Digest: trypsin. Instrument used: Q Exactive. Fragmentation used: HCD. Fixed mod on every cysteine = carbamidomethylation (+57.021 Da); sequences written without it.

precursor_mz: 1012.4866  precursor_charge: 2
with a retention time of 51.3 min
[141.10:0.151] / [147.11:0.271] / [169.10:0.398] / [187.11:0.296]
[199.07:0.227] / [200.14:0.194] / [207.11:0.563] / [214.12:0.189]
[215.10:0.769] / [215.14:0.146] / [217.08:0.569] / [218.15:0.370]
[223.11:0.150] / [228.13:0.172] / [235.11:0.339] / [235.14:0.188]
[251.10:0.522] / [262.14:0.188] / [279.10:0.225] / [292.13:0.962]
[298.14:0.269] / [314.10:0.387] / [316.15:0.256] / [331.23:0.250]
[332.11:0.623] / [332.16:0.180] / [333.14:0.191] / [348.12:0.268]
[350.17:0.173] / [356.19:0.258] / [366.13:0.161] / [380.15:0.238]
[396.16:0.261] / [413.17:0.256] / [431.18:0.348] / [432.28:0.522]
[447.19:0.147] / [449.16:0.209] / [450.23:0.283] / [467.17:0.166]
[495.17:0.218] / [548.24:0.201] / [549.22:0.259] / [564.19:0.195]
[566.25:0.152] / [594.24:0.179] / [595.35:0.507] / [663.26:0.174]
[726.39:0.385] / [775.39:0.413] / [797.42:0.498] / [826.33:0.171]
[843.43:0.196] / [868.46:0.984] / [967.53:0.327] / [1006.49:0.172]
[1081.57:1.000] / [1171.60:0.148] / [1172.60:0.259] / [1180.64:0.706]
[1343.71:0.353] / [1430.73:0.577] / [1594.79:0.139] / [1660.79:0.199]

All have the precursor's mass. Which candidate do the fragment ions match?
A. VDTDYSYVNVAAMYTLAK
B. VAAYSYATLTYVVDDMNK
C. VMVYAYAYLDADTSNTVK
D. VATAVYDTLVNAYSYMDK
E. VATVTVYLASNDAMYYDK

A, VDTDYSYVNVAAMYTLAK. The b and y ions that match come to 17 for A, 1 for B, 1 for C, 2 for D and 2 for E.

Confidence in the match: near certain, 99%
Peak labels: 147.11 y1, 187.11 a2, 199.07 int(DT-H2O), 200.14 y2-H2O, 214.12 int(VN), 215.10 b2, 215.14 int(TL), 217.08 int(DT), 218.15 y2, 223.11 int(YS-CO), 251.10 int(YS), 279.10 int(DY), 298.14 b3-H2O, 314.10 int(DTD-H2O), 316.15 b3, 331.23 y3, 332.11 int(DTD), 332.16 int(SYV-H2O), 348.12 int(DYS-H2O), 350.17 int(SYV), 356.19 int(NVAA), 366.13 int(DYS), 380.15 int(TDY), 396.16 int(MYT), 413.17 b4-H2O, 431.18 b4, 432.28 y4, 467.17 int(TDYS), 495.17 int(DTDY), 566.25 a5, 594.24 b5, 595.35 y5, 663.26 b6-H2O, 726.39 y6, 797.42 y7, 826.33 b7-H2O, 868.46 y8, 967.53 y9, 1081.57 y10, 1180.64 y11, 1343.71 y12, 1430.73 y13